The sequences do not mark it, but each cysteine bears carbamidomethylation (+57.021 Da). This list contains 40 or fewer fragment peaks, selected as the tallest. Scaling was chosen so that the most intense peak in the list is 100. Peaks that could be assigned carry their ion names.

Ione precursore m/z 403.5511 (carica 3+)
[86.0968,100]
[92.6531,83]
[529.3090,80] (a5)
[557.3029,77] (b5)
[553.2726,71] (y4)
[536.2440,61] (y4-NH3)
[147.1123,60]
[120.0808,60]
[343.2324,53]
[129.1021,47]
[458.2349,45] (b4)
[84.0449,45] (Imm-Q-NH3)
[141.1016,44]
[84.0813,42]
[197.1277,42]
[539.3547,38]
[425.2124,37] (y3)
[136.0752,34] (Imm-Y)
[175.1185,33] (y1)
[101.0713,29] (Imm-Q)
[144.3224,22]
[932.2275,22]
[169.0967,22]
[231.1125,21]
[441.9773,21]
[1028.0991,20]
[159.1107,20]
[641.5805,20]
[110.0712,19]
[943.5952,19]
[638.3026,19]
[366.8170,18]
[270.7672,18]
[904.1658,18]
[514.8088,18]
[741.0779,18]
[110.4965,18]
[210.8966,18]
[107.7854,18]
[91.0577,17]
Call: DRVSVVQYSR
Chance of being right: 99%
Runners-up: -
Formula: C51H85N17O17 | Precursor mass error: +0.4 ppm | Share of listed intensity explained: 35% | Bonds covered: 5 of 9

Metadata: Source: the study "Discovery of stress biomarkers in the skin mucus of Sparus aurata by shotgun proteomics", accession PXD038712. Sample origin: Sparus aurata. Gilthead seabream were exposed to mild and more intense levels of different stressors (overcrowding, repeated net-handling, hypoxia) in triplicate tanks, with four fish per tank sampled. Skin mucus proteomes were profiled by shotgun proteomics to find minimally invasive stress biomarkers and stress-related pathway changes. Conditions of this sample: material: skin mucus; treatment: hypoxia. Digestion enzyme: trypsin. Spectra were acquired on Q Exactive.